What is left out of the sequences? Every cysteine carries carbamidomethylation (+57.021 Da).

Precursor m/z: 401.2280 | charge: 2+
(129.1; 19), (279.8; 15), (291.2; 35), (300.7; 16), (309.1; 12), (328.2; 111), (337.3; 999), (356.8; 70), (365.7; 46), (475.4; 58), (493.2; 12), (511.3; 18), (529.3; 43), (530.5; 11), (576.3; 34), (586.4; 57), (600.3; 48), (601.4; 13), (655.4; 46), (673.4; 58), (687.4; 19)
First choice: AGPTALGSK
Confidence: 99%
Modified residues: none
Calculated monoisotopic mass: 800.4392 Da
Backbone bonds with an ion: 5 of 8
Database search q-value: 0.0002
Protein: Microtubule associated protein 1A (MAP1A, A0A3Q1M9Z4)
Residues: 2995-3003
Protein's organism: Bos taurus
Neutral mass: 800.441 Da
Order not shown by the fragments: A5-L6, G7-K9
Labelled peaks:
m/z 291.2: y(3)
m/z 475.4: y(5)
m/z 576.3: y(6)
m/z 673.4: y(7)
m/z 337.3: y(7)²⁺
m/z 365.7: y(8)²⁺
m/z 511.3: b(6)
m/z 328.2: y(7)-H2O²⁺
m/z 356.8: y(8)-H2O²⁺

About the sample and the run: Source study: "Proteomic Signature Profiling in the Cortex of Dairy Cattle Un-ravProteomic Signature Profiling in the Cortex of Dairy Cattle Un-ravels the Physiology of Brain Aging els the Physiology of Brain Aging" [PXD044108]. Taxon: Bos taurus. Recorded for this sample: material: brain cortex; health: healthy; treatment: adult (7-12 years). Protein cleavage by trypsin. Instrument used: LTQ Orbitrap. Fragmentation used: CID. The fragment scans are low resolution (about ±0.5 m/z).